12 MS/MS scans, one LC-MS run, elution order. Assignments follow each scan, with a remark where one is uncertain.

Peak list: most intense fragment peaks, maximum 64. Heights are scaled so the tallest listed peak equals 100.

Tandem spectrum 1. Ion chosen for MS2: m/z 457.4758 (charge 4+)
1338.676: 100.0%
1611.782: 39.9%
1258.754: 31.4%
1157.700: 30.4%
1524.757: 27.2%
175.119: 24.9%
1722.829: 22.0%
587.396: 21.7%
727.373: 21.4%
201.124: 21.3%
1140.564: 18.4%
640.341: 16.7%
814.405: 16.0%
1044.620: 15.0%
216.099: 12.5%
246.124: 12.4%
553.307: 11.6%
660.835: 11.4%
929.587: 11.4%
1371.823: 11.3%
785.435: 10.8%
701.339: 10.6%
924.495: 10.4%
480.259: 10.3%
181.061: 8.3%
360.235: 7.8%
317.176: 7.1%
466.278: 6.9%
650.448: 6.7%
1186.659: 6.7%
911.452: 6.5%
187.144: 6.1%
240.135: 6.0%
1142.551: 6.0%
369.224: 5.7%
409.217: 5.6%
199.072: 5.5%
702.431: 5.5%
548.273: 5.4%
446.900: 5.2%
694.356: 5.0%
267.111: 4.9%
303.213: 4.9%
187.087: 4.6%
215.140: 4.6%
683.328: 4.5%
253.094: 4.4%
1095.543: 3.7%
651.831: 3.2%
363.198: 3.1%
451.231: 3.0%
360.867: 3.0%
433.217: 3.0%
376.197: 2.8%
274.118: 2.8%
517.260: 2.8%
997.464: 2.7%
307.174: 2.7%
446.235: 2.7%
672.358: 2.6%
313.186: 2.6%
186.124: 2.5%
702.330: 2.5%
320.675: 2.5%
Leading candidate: SQSWSRPSPSSSSYKR, confident
Explained peaks: 1338.676 (y12) | 1611.782 (y14) | 1524.757 (y13) | 175.119 (y1) | 1722.829 (y15-NH3) | 727.373 (y6) | 640.341 (y5) | 814.405 (y7) | 216.099 (b2) | 246.124 (internal SW-CO) | 553.307 (y4) | 660.835 (y12-H2O(2+)) | 466.278 (y3) | 911.452 (y8) | 199.072 (b2-NH3) | 548.273 (y10(2+)) | 446.900 (y12(3+)) | 303.213 (y2) | 1095.543 (y10) | 274.118 (internal SW) | 320.675 (y5(2+))

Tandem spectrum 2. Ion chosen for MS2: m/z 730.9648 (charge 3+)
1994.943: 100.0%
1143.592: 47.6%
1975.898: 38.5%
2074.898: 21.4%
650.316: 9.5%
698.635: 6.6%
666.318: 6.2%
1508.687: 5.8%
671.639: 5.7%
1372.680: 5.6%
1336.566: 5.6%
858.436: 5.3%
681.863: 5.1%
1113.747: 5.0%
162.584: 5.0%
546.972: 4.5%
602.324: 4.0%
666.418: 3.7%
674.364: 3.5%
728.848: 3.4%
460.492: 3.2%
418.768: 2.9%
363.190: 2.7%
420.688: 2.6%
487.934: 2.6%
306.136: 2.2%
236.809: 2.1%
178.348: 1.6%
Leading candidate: RHS[Phospho]S[Phospho]SSMDERPSPSPFAR, doubtful / RHS[Phospho]SS[Phospho]SMDERPSPSPFAR, doubtful / RHS[Phospho]SSS[Phospho]MDERPSPSPFAR, doubtful / RHSS[Phospho]SS[Phospho]MDERPSPSPFAR, doubtful
Same sequence; the site is what is uncertain.
Explained peaks, assuming the first: 1143.592 (y10) | 858.436 (y8) | 674.364 (y6) | 363.190 (b3-H3PO4)

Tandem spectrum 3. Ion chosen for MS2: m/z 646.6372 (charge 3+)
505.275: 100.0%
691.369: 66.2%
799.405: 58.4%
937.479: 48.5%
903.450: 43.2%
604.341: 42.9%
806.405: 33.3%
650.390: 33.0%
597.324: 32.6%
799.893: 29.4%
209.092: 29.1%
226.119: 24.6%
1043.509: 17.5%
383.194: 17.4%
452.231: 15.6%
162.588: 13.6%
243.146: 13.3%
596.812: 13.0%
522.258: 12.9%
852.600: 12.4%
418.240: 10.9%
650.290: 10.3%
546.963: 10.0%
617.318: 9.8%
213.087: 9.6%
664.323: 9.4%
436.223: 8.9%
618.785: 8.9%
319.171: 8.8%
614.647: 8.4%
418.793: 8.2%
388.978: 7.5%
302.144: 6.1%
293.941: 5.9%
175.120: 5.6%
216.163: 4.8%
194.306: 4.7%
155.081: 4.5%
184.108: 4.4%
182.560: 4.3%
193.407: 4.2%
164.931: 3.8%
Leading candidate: NKPGVETAGT[Phospho]PDSVSVSGR, fairly confident / NKPGVET[Phospho]AGTPDSVSVSGR, doubtful
Same sequence; the site is what is uncertain.
Explained peaks, assuming the first: 505.275 (y5) | 691.369 (y7) | 799.405 (y17-H3PO4(2+)) | 937.479 (b10-H3PO4) | 903.450 (y9) | 604.341 (y6) | 806.405 (y8) | 226.119 (b2-NH3) | 1043.509 (y11-H3PO4) | 383.194 (internal PGVE) | 452.231 (y9(2+)) | 243.146 (b2) | 522.258 (y11-H3PO4(2+)) | 418.240 (y4) | 213.087 (internal PD) | 618.785 (b13-H3PO4(2+)) | 319.171 (y3) | 302.144 (y3-NH3) | 175.120 (y1) | 155.081 (internal PG)

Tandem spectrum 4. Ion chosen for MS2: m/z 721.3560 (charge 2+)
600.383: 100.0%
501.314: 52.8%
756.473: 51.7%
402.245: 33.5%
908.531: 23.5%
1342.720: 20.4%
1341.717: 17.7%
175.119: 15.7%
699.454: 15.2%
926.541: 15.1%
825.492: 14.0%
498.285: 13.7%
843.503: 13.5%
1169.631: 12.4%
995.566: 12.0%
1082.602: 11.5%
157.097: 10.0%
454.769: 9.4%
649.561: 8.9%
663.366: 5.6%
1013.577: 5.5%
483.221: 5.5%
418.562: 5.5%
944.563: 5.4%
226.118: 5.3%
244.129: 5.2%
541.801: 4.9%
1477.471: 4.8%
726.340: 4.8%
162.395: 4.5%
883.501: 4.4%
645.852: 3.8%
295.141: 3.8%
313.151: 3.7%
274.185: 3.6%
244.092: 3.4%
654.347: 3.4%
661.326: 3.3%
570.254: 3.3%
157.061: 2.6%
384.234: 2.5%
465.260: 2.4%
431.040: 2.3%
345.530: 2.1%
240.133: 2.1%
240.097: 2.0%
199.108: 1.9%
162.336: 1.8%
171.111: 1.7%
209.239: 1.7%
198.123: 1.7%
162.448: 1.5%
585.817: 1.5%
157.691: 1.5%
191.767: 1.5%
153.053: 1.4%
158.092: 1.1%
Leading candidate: GVSSS[Phospho]TSGVVVQVR, tentative / GVSS[Phospho]STSGVVVQVR, doubtful / GVSSST[Phospho]SGVVVQVR, doubtful
Same sequence; the site is what is uncertain.
Explained peaks, assuming the first: 600.383 (y5) | 501.314 (y4) | 756.473 (y7) | 402.245 (y3) | 175.119 (y1) | 699.454 (y6) | 926.541 (y9-H2O) | 825.492 (y8-H2O) | 843.503 (y8) | 157.097 (b2) | 1013.577 (y10-H3PO4) | 226.118 (b3-H2O) | 244.129 (b3) | 313.151 (b4-H2O) | 274.185 (y2) | 384.234 (y3-H2O) | 158.092 (y1-NH3)

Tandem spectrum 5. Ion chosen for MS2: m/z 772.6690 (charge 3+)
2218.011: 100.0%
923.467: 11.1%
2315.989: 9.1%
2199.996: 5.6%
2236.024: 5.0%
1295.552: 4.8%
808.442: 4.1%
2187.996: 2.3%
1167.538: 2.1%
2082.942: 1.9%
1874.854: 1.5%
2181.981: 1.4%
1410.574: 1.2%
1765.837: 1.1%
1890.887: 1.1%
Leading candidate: YYGS[Phospho]REALEEDDRLYGSGR, tentative
Explained peaks: 923.467 (y8) | 2315.989 (precursor) | 1295.552 (b11-H3PO4) | 808.442 (y7) | 1167.538 (y10) | 1410.574 (b12-H3PO4) | 1765.837 (y15)

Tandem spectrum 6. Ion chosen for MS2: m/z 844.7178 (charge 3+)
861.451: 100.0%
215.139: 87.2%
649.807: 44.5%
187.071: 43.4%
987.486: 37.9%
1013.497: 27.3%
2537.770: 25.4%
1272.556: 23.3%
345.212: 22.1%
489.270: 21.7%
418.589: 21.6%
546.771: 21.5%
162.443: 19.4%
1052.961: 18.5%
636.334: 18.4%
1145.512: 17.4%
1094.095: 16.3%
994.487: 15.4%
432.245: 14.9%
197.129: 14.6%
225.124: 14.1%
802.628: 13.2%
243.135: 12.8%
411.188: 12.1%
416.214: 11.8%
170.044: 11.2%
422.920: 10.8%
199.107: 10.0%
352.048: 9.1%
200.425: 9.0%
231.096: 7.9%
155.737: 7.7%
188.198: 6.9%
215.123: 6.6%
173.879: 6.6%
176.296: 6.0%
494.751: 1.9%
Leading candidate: EIGESETEGKTEITS[Phospho]PQFGSPTK, leaning / EIGESETEGKTEIT[Phospho]SPQFGSPTK, doubtful
Same sequence; the site is what is uncertain.
Explained peaks, assuming the first: 861.451 (y8) | 215.139 (a2) | 187.071 (internal GE) | 1272.556 (b12-H2O) | 345.212 (y3) | 489.270 (y5) | 636.334 (y6) | 1145.512 (y21(2+)) | 432.245 (y4) | 225.124 (b2-H2O) | 243.135 (b2) | 411.188 (b4-H2O) | 416.214 (internal TEGK) | 199.107 (internal PT) | 231.096 (internal ET)

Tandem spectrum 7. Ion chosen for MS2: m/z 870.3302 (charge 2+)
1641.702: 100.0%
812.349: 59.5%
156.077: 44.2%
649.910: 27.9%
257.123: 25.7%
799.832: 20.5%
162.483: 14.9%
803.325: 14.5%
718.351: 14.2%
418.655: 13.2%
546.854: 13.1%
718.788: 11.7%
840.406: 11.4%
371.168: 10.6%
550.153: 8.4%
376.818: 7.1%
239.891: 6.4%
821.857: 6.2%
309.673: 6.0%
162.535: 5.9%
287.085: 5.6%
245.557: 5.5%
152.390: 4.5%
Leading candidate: [Gln->pyro-Glu]-QTSTS[Phospho]SDHDFSLNTH, doubtful / [Gln->pyro-Glu]-QTS[Phospho]TSSDHDFSLNTH, doubtful / [Gln->pyro-Glu]-QT[Phospho]STSSDHDFSLNTH, doubtful / [Gln->pyro-Glu]-QTSTSS[Phospho]DHDFSLNTH, doubtful
Same sequence; the site is what is uncertain.
Explained peaks, assuming the first: 156.077 (y1) | 257.123 (y2) | 718.351 (y6) | 371.168 (y3) | 550.153 (b5-H2O)

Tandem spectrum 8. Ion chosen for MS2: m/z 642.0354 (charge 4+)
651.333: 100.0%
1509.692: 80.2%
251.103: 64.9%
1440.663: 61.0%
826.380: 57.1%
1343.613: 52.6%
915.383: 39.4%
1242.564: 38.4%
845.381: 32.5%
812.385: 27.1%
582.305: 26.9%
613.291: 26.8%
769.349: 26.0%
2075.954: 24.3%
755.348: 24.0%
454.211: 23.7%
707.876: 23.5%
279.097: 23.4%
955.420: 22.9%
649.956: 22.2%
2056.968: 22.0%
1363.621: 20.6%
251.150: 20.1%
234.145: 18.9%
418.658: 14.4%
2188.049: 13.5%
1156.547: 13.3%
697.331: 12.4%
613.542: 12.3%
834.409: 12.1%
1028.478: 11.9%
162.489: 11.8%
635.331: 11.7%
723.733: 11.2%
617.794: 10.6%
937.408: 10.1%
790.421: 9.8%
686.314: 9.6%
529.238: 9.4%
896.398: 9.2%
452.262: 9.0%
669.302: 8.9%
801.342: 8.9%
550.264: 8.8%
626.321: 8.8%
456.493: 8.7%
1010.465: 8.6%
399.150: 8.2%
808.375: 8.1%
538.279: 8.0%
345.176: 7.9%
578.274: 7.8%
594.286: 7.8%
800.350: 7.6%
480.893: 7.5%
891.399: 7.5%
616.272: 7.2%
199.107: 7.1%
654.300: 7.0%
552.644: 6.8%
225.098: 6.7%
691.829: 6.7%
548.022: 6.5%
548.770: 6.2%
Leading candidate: DYLHSAGTIS[Phospho]PTSSLEEDKC[Carbamidomethyl]FK, confident
Explained peaks: 1509.692 (y13-H3PO4) | 251.103 (a2) | 1440.663 (y12) | 826.380 (y6) | 1343.613 (y11) | 1242.564 (y10) | 845.381 (b8) | 582.305 (y4) | 613.291 (b12-H3PO4(2+)) | 2075.954 (y19-H3PO4) | 755.348 (y13-H3PO4(2+)) | 454.211 (y3) | 279.097 (b2) | 955.420 (y7) | 251.150 (internal LH) | 697.331 (y5) | 937.408 (y7-H2O) | 529.238 (b4) | 669.302 (b6-H2O) | 808.375 (y6-H2O) | 578.274 (y9(2+)) | 480.893 (y12(3+)) | 616.272 (b5) | 199.107 (internal PT) | 225.098 (internal HS)

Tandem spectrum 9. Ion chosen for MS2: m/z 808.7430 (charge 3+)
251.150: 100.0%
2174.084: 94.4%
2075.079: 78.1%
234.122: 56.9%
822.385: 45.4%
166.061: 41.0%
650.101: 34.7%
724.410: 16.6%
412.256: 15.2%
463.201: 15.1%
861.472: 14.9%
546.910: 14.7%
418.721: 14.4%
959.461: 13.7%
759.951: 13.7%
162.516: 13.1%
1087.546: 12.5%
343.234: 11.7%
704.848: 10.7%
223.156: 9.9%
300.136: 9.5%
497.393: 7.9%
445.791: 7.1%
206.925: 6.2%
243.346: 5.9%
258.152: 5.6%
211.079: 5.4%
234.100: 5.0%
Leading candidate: IHPMAYQLQLQAASSFKS[Phospho]PVK, tentative
Explained peaks: 251.150 (b2) | 2174.084 (y19) | 412.256 (y4-H3PO4) | 463.201 (internal PMAY) | 861.472 (y8-H3PO4) | 959.461 (y8) | 1087.546 (y19(2+)) | 343.234 (y3) | 223.156 (a2) | 300.136 (internal PMA)

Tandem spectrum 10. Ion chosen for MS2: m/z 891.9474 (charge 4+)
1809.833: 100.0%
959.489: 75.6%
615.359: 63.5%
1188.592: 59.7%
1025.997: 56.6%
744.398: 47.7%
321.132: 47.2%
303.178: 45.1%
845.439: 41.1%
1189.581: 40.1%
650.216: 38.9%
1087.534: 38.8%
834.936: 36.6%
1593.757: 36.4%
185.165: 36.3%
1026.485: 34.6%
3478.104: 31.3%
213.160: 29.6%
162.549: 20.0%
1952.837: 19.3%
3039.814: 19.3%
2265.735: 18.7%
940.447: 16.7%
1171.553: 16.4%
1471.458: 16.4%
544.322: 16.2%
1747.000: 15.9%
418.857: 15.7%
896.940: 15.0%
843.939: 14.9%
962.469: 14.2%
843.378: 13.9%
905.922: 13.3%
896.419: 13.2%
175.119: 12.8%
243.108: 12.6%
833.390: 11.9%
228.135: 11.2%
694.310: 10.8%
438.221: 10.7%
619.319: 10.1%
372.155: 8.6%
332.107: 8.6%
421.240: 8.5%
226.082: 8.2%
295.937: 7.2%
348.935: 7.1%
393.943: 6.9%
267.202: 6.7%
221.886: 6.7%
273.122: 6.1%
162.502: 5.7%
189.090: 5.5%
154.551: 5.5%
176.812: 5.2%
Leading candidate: NQEELKAWHESQISEIQVQVTQNTEALQGAR, fairly confident
Explained peaks: 1809.833 (b15) | 959.489 (y9) | 615.359 (y6) | 1188.592 (y11) | 1025.997 (b17(2+)) | 744.398 (y7) | 303.178 (y3) | 845.439 (y8) | 1087.534 (y10) | 1593.757 (b13) | 1171.553 (y11-NH3) | 544.322 (y5) | 896.419 (b15-H2O(2+)) | 175.119 (y1) | 243.108 (b2) | 228.135 (internal QV) | 372.155 (b3) | 226.082 (b2-NH3)

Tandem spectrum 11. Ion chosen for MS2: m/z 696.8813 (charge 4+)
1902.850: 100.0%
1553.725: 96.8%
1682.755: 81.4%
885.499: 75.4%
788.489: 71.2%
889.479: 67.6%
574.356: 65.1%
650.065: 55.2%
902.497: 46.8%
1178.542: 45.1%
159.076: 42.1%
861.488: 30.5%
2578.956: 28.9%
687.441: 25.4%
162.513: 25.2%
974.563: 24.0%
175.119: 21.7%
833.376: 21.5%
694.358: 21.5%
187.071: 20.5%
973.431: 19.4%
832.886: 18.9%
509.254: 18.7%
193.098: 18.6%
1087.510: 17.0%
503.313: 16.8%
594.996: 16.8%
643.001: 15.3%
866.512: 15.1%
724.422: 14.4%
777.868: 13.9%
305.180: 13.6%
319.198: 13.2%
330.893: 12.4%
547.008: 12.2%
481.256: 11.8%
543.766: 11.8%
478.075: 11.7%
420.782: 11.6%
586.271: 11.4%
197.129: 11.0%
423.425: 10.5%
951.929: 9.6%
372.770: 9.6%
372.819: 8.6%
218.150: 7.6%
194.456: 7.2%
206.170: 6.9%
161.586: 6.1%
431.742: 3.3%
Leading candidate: RPIAQWHPLKPEEEVDATLAALTAK, fairly confident
Explained peaks: 788.489 (y8) | 889.479 (b7) | 574.356 (y6) | 861.488 (a7) | 687.441 (y7) | 175.119 (b3-H2O(2+)) | 319.198 (y3) | 218.150 (y2)

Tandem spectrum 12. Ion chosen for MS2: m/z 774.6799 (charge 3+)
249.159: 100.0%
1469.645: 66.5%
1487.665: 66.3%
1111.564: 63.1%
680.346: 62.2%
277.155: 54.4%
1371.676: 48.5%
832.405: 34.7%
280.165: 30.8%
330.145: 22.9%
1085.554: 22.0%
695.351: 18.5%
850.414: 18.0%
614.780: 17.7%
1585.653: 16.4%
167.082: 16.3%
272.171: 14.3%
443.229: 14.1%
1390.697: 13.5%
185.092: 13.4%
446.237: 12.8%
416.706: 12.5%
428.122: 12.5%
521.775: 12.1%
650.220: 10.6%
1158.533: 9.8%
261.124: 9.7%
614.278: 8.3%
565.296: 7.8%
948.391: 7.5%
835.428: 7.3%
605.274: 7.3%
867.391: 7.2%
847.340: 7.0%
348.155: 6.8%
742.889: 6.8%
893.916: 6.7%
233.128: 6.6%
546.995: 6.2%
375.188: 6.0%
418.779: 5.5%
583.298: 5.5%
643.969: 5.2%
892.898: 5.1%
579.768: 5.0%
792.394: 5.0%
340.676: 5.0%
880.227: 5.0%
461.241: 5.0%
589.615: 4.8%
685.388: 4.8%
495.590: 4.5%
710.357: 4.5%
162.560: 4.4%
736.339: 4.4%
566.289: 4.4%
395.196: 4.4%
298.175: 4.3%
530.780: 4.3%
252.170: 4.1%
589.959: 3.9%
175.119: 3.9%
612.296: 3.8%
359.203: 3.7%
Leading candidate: YIYPSLPYS[Phospho]PITS[Phospho]PHSSPR, confident
Explained peaks: 249.159 (a2) | 1487.665 (y13-H3PO4) | 680.346 (y6) | 277.155 (b2) | 280.165 (internal PSL-H2O) | 330.145 (internal YPS-H2O) | 850.414 (y8-H3PO4) | 1585.653 (y13) | 167.082 (internal PS-H2O) | 272.171 (y2) | 185.092 (internal PS) | 446.237 (y4) | 428.122 (internal PYS[Phospho]) | 1158.533 (y10) | 261.124 (internal YP) | 614.278 (y11-H3PO4(2+)) | 948.391 (y8) | 847.340 (y7) | 348.155 (internal YPS) | 233.128 (internal YP-CO) | 375.188 (y7-H3PO4(2+)) | 583.298 (y5) | 579.768 (y10(2+)) | 340.676 (y6(2+)) | 461.241 (internal IYPS) | 298.175 (internal PSL) | 530.780 (y10-H3PO4(2+)) | 175.119 (y1) | 359.203 (y3)

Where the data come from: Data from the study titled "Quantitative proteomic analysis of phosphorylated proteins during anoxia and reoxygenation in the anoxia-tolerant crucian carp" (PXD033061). Taxon: Carassius carassius. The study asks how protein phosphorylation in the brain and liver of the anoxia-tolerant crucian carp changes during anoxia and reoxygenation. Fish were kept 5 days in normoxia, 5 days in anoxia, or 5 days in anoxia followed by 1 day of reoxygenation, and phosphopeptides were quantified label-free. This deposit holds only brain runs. The sample: material: brain; extract: phosphopeptides (TiO2 enrichment). Cleaved with trypsin. The instrument in this experiment was Q Exactive.